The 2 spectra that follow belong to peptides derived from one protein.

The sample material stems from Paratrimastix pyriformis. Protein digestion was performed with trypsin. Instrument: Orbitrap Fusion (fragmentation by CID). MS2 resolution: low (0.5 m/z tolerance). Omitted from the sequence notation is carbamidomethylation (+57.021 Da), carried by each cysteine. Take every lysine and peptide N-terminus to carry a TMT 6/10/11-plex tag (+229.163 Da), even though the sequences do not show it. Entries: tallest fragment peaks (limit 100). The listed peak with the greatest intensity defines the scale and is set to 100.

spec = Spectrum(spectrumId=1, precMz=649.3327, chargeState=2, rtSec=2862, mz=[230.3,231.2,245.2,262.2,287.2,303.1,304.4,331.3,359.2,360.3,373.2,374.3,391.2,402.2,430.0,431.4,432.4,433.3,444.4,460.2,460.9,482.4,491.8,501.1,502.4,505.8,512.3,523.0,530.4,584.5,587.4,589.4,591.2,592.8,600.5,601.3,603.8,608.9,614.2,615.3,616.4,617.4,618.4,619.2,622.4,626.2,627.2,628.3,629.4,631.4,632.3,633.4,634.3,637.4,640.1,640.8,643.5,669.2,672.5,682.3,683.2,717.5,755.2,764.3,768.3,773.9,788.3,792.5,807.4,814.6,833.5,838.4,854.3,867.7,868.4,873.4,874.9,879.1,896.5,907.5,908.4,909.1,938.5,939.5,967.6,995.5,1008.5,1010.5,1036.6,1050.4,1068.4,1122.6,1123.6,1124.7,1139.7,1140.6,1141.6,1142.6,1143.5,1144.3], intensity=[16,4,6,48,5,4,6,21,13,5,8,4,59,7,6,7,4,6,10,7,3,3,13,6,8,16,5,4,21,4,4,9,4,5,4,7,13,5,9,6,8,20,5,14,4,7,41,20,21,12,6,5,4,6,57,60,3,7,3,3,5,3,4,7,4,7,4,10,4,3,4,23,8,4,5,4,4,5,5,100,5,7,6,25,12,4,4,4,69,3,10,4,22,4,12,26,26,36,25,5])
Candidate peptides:
1. TAQVYDESR (99%)
Annotated peaks: y2 (262.2) | b1 (331.3) | y3-H2O (373.2) | y3 (391.2) | a3 (502.4) | b3-H2O (512.3) | b3 (530.4) | b4 (629.4) | precursor-H2O++ (640.8) | y5 (669.2) | b5 (792.5) | y7 (896.5) | b6 (907.5) | b6 M+1 (908.4) | y8 (967.6) | b7 (1036.6) | b8 (1123.6) | b8 M+1 (1124.7)

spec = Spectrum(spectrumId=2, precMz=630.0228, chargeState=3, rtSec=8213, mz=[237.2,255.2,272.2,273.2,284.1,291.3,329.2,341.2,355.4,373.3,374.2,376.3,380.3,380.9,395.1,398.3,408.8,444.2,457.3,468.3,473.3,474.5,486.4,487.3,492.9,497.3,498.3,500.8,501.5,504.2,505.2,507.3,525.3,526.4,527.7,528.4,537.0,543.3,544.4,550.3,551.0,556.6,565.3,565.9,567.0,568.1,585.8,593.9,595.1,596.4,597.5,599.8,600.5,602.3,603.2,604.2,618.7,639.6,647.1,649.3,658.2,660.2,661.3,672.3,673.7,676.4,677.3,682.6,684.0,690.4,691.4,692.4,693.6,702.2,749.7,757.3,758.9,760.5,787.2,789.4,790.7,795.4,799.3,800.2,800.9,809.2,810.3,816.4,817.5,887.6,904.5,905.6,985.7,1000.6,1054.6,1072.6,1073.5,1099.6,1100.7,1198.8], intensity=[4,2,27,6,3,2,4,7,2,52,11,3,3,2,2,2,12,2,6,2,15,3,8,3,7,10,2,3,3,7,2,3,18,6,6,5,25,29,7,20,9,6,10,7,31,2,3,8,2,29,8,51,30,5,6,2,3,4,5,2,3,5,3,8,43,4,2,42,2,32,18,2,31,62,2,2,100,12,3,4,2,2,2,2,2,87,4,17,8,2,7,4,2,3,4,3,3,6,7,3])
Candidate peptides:
1. PAVVYGPADVFGLTPR (99%)
Annotated peaks: y2 (272.2) | y3 (373.3) | y3 M+1 (374.2) | b6++ (408.8) | y4 (486.4) | y4 M+1 (487.3) | b3 (497.3) | b3 M+1 (498.3) | y5-H2O (525.3) | y10++ (537.0) | y5 (543.3) | y5 M+1 (544.4) | b9++ (550.3) | y11++ (565.3) | b4 (596.4) | b4 M+1 (597.5) | b10++ (599.8) | y6-H2O (672.3) | b11++ (673.7) | y6 (690.4) | y6 M+1 (691.4) | b12++ (702.2) | b13++ (758.9) | y7 (789.4) | b14++ (809.2) | b6 (816.4) | b6 M+1 (817.5) | y8 (904.5) | y8 M+1 (905.6) | y10-H2O (1054.6) | y10 (1072.6) | b9 (1099.6) | b10 (1198.8)

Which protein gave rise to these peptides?
NAD-dependent epimerase/dehydratase family protein (PAPYR_2414, A0ABQ8USP5).